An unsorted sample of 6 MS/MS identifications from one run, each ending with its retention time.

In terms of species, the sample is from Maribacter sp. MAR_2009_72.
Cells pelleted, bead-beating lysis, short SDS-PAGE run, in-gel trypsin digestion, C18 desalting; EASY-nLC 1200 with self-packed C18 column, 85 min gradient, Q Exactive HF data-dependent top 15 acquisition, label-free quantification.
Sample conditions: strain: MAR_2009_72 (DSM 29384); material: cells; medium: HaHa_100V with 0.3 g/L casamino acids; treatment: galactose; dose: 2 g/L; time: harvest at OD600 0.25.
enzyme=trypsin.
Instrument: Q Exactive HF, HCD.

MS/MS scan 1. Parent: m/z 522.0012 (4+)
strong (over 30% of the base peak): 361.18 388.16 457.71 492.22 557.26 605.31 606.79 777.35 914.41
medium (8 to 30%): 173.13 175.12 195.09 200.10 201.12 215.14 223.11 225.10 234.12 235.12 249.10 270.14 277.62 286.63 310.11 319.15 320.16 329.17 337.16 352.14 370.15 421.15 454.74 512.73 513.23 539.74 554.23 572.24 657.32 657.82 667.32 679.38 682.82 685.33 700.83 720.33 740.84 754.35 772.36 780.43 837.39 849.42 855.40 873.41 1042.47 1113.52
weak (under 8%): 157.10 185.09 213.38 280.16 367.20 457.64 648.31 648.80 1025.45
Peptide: YSHPSLSTVAQHGDIMGER
Estimated confidence: 0.99
Marked peaks: y1 (175.12), y3 (361.18), y4 (492.22), y5 (605.31), y6 (720.33), y7 (777.35), y8 (914.41), y8++ (457.71), y9 (1042.47), y10 (1113.52), y10++ (557.26), y11++ (606.79), y13++ (700.83), y16++ (849.42), b3 (388.16), b5 (572.24), b5++ (286.63), b6 (685.33), b7 (772.36), b8 (873.41), b14++ (740.84), y9-NH3 (1025.45), y9-H2O++ (512.73), y9-NH3++ (513.23), y12-H2O++ (648.31), y12-NH3++ (648.80), b3-H2O (370.15), b5-H2O (554.23), b5-H2O++ (277.62), b6-H2O (667.32), b7-H2O (754.35), b8-H2O (855.40), a2 (223.11), internal PS-CO (157.10), internal SL-CO (173.13), internal PS (185.09), internal HG (195.09), internal AQ (200.10), internal SL (201.12), internal SH (225.10), internal HP (235.12), internal HGD (310.11), internal AQH (337.16)
Retention time: 37.5 min

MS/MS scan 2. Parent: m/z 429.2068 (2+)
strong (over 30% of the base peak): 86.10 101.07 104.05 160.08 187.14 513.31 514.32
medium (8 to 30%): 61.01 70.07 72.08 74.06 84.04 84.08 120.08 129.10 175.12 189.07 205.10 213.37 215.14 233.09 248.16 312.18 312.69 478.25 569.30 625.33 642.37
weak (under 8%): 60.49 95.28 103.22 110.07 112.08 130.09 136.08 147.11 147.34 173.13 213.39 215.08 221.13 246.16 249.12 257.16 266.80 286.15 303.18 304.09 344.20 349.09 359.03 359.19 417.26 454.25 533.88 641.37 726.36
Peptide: MTFTETK
Estimated confidence: 0.99
Marked peaks: y1 (147.11), y2 (248.16), y4 (478.25), y5 (625.33), y6 (726.36), b2 (233.09), y1-H2O (129.10), y1-NH3 (130.09), y3-H2O (359.19), b2-H2O (215.08), a2 (205.10), Imm-T (74.06), Imm-E-H2O (84.04), Imm-K-NH3 (84.08), Imm-M (104.05), Imm-F (120.08)
Retention time: 25.1 min

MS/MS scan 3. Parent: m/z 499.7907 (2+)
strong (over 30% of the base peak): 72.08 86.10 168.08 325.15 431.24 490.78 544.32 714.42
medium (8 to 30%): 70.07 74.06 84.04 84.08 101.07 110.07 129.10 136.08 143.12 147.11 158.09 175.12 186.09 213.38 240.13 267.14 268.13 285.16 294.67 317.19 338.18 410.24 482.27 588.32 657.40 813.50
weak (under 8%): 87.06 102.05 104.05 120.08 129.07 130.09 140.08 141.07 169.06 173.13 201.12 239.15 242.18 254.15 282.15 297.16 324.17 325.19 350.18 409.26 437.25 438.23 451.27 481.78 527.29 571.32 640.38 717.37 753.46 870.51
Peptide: QGVGIINAAR
Estimated confidence: 0.99
Marked peaks: y1 (175.12), y3 (317.19), y4 (431.24), y5 (544.32), y6 (657.40), y7 (714.42), y8 (813.50), y9 (870.51), b2 (186.09), b3 (285.16), y5-NH3 (527.29), y6-NH3 (640.38), b2-H2O (168.08), b2-NH3 (169.06), b3-H2O (267.14), b3-NH3 (268.13), b4-H2O (324.17), b4-NH3 (325.15), b5-H2O (437.25), b5-NH3 (438.23), a1 (101.07), a2 (158.09), precursor-H2O++ (490.78), Imm-V (72.08), Imm-Q-NH3 (84.04), Imm-L/I (86.10), Imm-N (87.06)
Retention time: 31.5 min

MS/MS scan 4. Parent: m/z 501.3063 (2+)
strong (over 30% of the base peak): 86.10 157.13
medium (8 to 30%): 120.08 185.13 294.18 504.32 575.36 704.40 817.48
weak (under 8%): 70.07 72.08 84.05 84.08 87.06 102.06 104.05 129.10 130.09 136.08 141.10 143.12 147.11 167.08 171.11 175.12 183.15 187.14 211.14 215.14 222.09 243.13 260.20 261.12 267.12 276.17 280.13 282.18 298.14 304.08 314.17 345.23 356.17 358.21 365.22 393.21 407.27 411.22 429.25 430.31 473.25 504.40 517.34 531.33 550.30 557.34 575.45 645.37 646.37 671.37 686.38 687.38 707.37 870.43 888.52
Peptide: LALEAPLFK
Estimated confidence: 0.99
Marked peaks: y1 (147.11), y2 (294.18), y3 (407.27), y4 (504.32), y5 (575.36), y6 (704.40), y7 (817.48), y8 (888.52), b2 (185.13), y1-H2O (129.10), y1-NH3 (130.09), y2-H2O (276.17), y6-H2O (686.38), y6-NH3 (687.38), a2 (157.13), internal PL-CO (183.15), internal PL (211.14), internal LE-CO (215.14), internal LE (243.13), internal EAP-H2O (280.13), internal APL (282.18), internal EAP (298.14), internal ALE (314.17), internal PLF (358.21), internal LEAP (411.22), internal APLF (429.25), Imm-P (70.07), Imm-E-H2O (84.05), Imm-K-NH3 (84.08), Imm-L/I (86.10), Imm-E (102.06), Imm-F (120.08)
Retention time: 58.0 min

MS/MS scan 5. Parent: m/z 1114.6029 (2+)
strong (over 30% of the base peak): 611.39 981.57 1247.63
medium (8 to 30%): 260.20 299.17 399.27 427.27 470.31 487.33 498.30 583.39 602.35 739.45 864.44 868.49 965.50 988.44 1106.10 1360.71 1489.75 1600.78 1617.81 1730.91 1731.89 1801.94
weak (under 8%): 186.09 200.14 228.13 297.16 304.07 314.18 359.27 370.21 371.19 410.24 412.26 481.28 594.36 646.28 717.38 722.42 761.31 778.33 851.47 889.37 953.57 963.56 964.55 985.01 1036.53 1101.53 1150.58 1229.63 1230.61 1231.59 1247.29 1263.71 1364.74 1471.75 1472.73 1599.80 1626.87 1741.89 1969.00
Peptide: KANIAIQELPNATFDDQVLK
Estimated confidence: 0.99
Marked peaks: y2 (260.20), y3 (359.27), y4 (487.33), y5 (602.35), y6 (717.38), y7 (864.44), y8 (965.50), y9 (1036.53), y10 (1150.58), y11 (1247.63), y12 (1360.71), y13 (1489.75), y14 (1617.81), y15 (1730.91), y16 (1801.94), b2 (200.14), b3 (314.18), b4 (427.27), b5 (498.30), b6 (611.39), b7 (739.45), b8 (868.49), b9 (981.57), b12 (1263.71), b13 (1364.74), b15 (1626.87), b16 (1741.89), b18 (1969.00), b18++ (985.01), y4-NH3 (470.31), y11-H2O (1229.63), y11-NH3 (1230.61), y13-H2O (1471.75), y13-NH3 (1472.73), y14-H2O (1599.80), y14-NH3 (1600.78), b3-NH3 (297.16), b4-NH3 (410.24), b5-NH3 (481.28), b6-NH3 (594.36), b7-NH3 (722.42), b8-NH3 (851.47), b9-H2O (963.56), b9-NH3 (964.55), a4 (399.27), a6 (583.39), a9 (953.57), precursor-NH3++ (1106.10), internal AN (186.09), internal NI (228.13), internal ANI (299.17), internal ANIA (370.21), internal IQE (371.19), internal NIAI (412.26), internal PNATFD (646.28)
Retention time: 55.1 min

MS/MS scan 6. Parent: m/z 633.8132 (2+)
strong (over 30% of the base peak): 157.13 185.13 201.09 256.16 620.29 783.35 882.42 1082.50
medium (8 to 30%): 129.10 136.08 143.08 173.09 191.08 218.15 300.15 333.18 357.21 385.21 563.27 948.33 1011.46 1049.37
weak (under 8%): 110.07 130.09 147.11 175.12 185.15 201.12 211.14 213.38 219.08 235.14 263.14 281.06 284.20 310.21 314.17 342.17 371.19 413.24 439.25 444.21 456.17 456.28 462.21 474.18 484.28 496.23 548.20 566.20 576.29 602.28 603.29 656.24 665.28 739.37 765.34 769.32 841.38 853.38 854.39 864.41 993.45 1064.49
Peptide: ALAEVYGTEDAK
Estimated confidence: 0.99
Marked peaks: y1 (147.11), y2 (218.15), y3 (333.18), y4 (462.21), y5 (563.27), y6 (620.29), y7 (783.35), y8 (882.42), y9 (1011.46), y10 (1082.50), b2 (185.13), b3 (256.16), b4 (385.21), b5 (484.28), y1-H2O (129.10), y1-NH3 (130.09), y2-NH3 (201.12), y4-H2O (444.21), y7-H2O (765.34), y8-H2O (864.41), y9-H2O (993.45), y10-H2O (1064.49), a2 (157.13), a4 (357.21), a5 (456.28), internal AE-CO (173.09), internal AE (201.09), internal VY-CO (235.14), internal VY (263.14), internal AEV (300.15), internal LAE (314.17), internal LAEV (413.24), Imm-Y (136.08)
Retention time: 35.0 min